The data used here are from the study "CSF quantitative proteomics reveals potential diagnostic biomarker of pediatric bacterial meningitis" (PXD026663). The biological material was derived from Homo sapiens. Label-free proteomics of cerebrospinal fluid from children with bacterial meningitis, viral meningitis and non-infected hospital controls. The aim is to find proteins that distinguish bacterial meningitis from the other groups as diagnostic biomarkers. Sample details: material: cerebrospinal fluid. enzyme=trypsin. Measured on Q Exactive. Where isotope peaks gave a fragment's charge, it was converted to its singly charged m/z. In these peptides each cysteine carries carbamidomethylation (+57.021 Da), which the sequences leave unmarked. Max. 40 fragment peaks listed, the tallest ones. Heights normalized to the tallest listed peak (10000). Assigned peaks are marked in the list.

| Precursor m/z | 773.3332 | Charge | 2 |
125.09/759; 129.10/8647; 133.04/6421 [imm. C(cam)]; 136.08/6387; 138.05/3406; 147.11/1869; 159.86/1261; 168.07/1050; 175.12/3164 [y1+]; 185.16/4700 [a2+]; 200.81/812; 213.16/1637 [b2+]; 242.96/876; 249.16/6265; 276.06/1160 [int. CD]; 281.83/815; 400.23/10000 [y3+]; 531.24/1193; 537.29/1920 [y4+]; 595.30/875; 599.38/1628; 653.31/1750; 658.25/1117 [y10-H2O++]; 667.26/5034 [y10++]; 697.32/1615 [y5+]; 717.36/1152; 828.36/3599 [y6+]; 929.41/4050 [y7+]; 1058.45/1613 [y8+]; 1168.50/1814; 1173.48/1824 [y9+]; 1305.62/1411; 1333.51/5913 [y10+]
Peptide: VLCDETMCHPQR
Confidence: 99%
Modified residues: only the fixed ones
Monoisotopic mass: 1544.6534 Da
Share of listed intensity explained: 56%
Cleavages seen: 9 of 11
Protein: Extracellular matrix protein 2 (ECM2, O94769)
Organism: Homo sapiens